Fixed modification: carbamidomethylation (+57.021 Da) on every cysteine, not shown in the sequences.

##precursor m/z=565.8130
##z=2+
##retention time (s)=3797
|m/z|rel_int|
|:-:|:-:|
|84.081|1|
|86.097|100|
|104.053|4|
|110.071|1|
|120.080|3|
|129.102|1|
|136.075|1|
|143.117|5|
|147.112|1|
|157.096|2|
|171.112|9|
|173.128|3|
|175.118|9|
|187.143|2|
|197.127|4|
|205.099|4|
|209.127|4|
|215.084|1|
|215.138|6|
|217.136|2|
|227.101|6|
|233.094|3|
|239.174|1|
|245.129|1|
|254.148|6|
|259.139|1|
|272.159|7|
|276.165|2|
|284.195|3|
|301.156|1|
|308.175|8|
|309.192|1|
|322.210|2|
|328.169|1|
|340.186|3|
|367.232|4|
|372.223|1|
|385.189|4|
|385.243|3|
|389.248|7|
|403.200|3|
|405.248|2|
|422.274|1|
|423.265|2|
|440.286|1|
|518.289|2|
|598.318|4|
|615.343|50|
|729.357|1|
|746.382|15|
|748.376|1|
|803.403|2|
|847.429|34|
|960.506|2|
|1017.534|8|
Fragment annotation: immonium L/I 86.097; immonium M 104.053; a2+ 143.117; b2+ 171.112; y1+ 175.118; internal IT-CO 187.143; internal IT-H2O 197.127; internal TM-CO 205.099; internal TM-H2O 215.084; internal IT 215.138; internal PE 227.101; internal TM 233.094; internal GIT-H2O 254.148; y2-NH3+ 259.139; internal GIT 272.159; y2+ 276.165; b3+ 284.195; y5++ 308.175; internal PEI 340.186; b4-H2O+ 367.232; y3-NH3+ 372.223; b4+ 385.243; y3+ 389.248; internal GITM 403.200; y4+ 518.289; y5-NH3+ 598.318; y5+ 615.343; y6-NH3+ 729.357; y6+ 746.382; y7+ 847.429; y8+ 960.506; y9+ 1017.534
First choice: LGITMPEITR (99%)
Intensity explained: 89%
Bond coverage: 9 of 9
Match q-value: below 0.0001
From protein: Pyruvate, phosphate dikinase (ppdK, A0A0K2GF53)

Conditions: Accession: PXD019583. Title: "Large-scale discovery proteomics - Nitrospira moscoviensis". The sample analysed here came from Nitrospira moscoviensis. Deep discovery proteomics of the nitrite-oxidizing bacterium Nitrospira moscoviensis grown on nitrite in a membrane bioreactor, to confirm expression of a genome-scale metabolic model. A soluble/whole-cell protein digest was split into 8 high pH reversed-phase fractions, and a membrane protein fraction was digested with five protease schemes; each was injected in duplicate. Recorded for this sample: run type: fraction series; strain: M-1; genome: NZ_CP011801.1; material: cells; medium: NOB mineral salts medium with nitrite; setting: membrane bioreactor, steady state; extract: soluble protein fraction, high pH reversed-phase fractionated; fraction: high pH fraction 6. Protease used: trypsin. Run on Q Exactive.